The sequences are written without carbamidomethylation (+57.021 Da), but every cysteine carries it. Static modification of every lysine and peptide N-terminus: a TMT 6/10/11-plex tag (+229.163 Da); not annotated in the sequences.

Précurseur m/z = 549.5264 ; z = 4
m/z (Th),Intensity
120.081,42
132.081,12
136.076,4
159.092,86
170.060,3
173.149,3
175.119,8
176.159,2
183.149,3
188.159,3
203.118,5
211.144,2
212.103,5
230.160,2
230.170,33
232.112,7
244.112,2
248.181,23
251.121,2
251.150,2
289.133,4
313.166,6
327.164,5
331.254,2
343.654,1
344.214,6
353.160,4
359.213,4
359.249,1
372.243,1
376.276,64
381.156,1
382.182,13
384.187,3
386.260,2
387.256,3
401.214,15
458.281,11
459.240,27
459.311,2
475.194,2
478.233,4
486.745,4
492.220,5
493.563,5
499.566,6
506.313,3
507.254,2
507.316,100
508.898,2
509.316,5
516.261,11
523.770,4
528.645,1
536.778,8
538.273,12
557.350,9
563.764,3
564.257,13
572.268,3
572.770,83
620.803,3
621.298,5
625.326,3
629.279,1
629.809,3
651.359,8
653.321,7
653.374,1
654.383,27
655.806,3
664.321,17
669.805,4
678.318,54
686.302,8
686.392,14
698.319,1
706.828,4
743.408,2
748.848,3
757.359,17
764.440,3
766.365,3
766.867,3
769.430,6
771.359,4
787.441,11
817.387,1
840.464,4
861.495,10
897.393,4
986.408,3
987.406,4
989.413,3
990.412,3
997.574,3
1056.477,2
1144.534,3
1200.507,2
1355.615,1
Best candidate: NDGHYRGDPNWFMK
Estimated probability: 99%
Close rivals: n/a
Formula: C93[13C]8H145N25[15N]2O26S
Calculated monoisotopic mass: 2194.0784 Da
Explained intensity: 64%
Cleavages seen: 11 of 13
Protein match: Transgelin (TAGLN, Q01995)
Species: Homo sapiens
Order taken from the database: Y5-R6, G7-D8
Peak assignments:
* 120.081 = Imm-F
* 136.076 = Imm-Y
* 159.092 = Imm-W
* 212.103 = int(PN)
* 230.170 = cleaved tag
* 327.164 = b4(2+)
* 344.214 = b1
* 359.249 = y1-17
* 376.276 = y1
* 382.182 = b8(3+)
* 459.240 = b2
* 478.233 = b6-17(2+)
* 486.745 = b6(2+)
* 492.220 = int(YRGD)
* 507.316 = y2
* 516.261 = b3
* 563.764 = b8-18(2+)
* 564.257 = b8-17(2+)
* 572.770 = b8(2+)
* 621.298 = b9(2+)
* 625.326 = a4
* 653.321 = b4
* 654.383 = y3
* 669.805 = b10-17(2+)
* 678.318 = b10(2+)
* 771.359 = b11(2+)
* 840.464 = y4
* 1144.534 = b8
Likely interfering peptide: EVVETPLLHPER (3+), giving y1 175.119, y3 401.214, b2 458.281, y4 538.273, b3 557.350, y5 651.359, b4 686.392, y6 764.440, b5 787.441, y7 861.495, b7 997.574

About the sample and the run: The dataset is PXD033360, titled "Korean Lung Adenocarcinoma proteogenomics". This sample is of Homo sapiens origin. The sample: material: lung tissue; clinical group: never-smoker lung adenocarcinoma without EGFR or ALK alteration; extract: tryptic peptides, high-pH reversed-phase fraction, global proteome; fraction: 23. Proteolysis: trypsin. Acquisition details: instrument Q Exactive, fragmentation HCD.